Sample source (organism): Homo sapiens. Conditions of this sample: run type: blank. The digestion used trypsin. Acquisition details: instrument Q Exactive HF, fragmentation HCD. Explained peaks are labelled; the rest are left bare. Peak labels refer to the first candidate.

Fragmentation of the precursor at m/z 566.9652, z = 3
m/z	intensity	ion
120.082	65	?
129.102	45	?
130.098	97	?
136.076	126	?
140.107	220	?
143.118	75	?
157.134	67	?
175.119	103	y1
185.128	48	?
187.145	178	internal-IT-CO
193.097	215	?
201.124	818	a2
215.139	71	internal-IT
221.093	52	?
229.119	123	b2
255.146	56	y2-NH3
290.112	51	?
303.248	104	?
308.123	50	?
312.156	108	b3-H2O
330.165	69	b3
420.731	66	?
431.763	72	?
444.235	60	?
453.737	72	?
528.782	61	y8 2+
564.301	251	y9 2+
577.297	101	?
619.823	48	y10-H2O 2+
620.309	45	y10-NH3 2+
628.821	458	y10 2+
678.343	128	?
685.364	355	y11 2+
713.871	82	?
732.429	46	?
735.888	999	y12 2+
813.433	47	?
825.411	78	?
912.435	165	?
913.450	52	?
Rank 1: DITLEASRENNK[Propionyl]PR [80%]
Measured neutral mass: 1697.874 Da